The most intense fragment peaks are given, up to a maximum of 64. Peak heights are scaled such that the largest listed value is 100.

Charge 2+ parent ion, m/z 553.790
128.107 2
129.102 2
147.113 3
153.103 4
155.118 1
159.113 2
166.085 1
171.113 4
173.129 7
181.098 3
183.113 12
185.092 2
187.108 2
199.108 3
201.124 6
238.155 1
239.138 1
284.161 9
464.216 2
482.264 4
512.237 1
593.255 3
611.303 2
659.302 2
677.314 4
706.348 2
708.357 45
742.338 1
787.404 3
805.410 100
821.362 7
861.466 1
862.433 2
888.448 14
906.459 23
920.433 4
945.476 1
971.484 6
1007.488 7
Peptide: VTTPPESTFK (prob. 99%)
Calculated monoisotopic mass: 1105.5655 Da
Explained intensity: 81%
Cleavages seen: 6 of 9
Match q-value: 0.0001
Neutral mass: 1105.565 Da
Annotation: 129.102 y1-H2O, 147.113 y1, 171.113 internal-TP-CO, 173.129 a2, 181.098 internal-TP-H2O, 183.113 b2-H2O, 199.108 internal-TP, 201.124 b2, 284.161 b3-H2O, 482.264 y4, 512.237 internal-PPEST, 611.303 y5, 659.302 internal-PPESTF, 708.357 y6, 787.404 y7-H2O, 805.410 y7, 888.448 y8-H2O, 906.459 y8

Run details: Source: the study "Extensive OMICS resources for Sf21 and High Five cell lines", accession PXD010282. The study covers Spodoptera frugiperda and Trichoplusia ni. Enzyme used for proteolysis: trypsin. Where isotope peaks gave a fragment's charge, it was converted to its singly charged m/z.